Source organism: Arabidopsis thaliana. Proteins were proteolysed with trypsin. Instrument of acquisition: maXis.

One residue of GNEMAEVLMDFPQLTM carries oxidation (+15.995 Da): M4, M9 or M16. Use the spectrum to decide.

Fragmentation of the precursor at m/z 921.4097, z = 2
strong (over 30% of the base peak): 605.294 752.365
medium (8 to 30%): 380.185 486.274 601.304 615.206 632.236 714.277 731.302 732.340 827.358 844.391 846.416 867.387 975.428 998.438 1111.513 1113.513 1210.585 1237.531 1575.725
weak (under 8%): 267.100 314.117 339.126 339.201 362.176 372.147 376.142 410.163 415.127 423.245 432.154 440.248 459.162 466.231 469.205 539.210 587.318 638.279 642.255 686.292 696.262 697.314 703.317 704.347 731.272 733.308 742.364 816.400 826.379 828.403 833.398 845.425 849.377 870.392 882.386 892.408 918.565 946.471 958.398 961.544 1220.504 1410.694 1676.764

The modified residue is M16: GNEMAEVLMDFPQLTM[Oxidation]. Putting the modification on M16 matches y5 at 605.294, y6 at 752.365 and y7 at 867.387; putting it on M9 does not. M16, not M4, is consistent with y5 at 605.294, y6 at 752.365 and y7 at 867.387.

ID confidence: secure, 98%
Fragment assignments:
- 267.100: y2
- 339.201: PQL internal
- 362.176: y3-H2O
- 380.185: y3
- 415.127: b4-NH3
- 432.154: b4
- 440.248: PQLT internal
- 486.274: FPQL internal
- 605.294: y5
- 615.206: b6-NH3
- 632.236: b6
- 714.277: b7-NH3
- 731.302: b7
- 752.365: y6
- 826.379: b8-H2O
- 827.358: b8-NH3
- 844.391: b8
- 849.377: y7-H2O
- 867.387: y7
- 958.398: b9-NH3
- 975.428: b9
- 998.438: y8
- 1111.513: y9
- 1210.585: y10
- 1220.504: b11-NH3
- 1237.531: b11
- 1575.725: b14
- 1676.764: b15